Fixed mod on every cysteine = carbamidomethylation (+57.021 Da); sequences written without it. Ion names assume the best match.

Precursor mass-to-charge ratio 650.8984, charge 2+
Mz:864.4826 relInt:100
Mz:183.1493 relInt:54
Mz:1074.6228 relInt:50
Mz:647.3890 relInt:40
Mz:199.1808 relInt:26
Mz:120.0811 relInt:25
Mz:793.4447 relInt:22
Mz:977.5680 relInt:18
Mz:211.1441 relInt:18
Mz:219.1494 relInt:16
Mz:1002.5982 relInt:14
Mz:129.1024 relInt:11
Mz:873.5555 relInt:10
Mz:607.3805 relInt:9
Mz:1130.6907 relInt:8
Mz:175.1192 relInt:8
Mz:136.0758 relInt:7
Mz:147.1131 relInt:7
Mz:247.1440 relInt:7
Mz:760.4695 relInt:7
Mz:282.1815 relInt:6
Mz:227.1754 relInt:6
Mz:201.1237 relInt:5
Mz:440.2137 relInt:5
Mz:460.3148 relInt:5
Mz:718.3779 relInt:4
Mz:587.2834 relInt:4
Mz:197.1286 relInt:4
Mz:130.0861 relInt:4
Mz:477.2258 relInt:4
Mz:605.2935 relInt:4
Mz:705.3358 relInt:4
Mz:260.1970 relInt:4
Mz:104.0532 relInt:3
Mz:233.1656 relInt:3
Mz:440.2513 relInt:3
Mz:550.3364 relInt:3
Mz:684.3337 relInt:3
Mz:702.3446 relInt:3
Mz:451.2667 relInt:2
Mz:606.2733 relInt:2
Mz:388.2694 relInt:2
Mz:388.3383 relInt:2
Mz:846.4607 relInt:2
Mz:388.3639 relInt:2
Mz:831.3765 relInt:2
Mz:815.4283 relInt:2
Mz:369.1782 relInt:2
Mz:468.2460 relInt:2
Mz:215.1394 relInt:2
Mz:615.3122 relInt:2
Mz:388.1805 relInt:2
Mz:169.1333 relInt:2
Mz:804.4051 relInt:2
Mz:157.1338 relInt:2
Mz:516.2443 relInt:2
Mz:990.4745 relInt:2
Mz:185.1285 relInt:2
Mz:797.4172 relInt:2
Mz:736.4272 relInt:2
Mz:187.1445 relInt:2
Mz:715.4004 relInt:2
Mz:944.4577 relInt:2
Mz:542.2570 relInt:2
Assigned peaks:
y1+ +K	147.1131
y2+ +I	260.1970
y4+ +SL	460.3148
y5+ +F	607.3805
y6+ +E	736.4272
y7+ +G	793.4447
y8+ +A	864.4826
y9+ +I	977.5680
y10+ +P	1074.6228
b2+ +II	227.1754
y1-H2O+	129.1024
y1-NH3+	130.0861
a2+	199.1808
internal IA-CO	157.1338
internal IP-CO	183.1493
internal IA	185.1285
internal SL	201.1237
internal IP	211.1441
internal PIA	282.1815
internal PIAGE	468.2460
internal PIAGEF	615.3122
imm F	120.0811
Interpretation: IIPIAGEFSLIK
Assignment confidence: almost certain, 99%
Molecular formula: C63H105N13O16
Monoisotopic mass: 1299.7802 Da
Backbone bonds with an ion: 9 of 11
Protein: Ribosomal RNA small subunit methyltransferase E (FUT82_16505, A0A0B7GXN5)
Protein positions: 108-119
Order not shown by the fragments: S9-L10

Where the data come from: Recorded for this sample: organism: Treponema phagedenis; material: cell pellet. The peptides result from digestion with trypsin. The instrument was Q Exactive.